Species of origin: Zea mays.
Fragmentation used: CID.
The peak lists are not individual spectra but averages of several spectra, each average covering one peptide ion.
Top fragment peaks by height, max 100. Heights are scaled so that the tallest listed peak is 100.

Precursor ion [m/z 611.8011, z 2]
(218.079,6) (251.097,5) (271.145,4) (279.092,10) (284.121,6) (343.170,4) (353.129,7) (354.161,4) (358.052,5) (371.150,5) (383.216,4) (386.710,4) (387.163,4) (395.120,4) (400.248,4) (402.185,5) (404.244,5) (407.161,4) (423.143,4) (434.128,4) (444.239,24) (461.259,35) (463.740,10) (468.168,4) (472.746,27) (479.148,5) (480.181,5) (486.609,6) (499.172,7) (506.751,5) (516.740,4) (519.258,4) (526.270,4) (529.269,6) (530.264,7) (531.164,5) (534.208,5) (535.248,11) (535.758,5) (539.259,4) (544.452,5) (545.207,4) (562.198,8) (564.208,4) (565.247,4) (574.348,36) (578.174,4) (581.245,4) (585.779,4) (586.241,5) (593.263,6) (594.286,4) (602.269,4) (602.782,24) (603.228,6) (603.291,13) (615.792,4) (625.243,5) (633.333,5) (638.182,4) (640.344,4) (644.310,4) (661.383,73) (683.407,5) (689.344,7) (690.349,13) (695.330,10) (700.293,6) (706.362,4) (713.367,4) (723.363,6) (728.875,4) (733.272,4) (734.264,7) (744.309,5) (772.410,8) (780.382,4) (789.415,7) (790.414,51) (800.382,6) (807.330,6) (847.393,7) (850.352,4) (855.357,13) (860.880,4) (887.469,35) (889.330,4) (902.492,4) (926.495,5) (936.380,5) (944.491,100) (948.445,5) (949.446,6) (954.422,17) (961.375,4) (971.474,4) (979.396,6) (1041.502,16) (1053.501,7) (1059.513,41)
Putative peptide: YDGPESIGSGIK [0.99]
Calculated monoisotopic mass: 1221.5877 Da; Share of listed intensity explained: 58%; Residues whose order the peaks leave open: S9-K12
Labelled peaks: 944.491 is y10, 661.383 is y7, 790.414 is y8, 1059.513 is y11, 574.348 is y6, 887.469 is y9, 461.259 is y5, 472.746 is y10 2+, 444.239 is y9 2+, 602.782 is p-H2O 2+, 1041.502 is y11-H2O, 603.291 is p-NH3 2+, 463.740 is y10-H2O 2+, 279.092 is b2, 772.410 is y8-H2O, 562.198 is b5, 530.264 is y11 2+, 284.121 is internal-GPE, 251.097 is a2, 534.208 is a5, 404.244 is y4, 926.495 is y10-H2O, 371.150 is internal-GPES, 744.309 is b7-H2O, 386.710 is y8-H2O 2+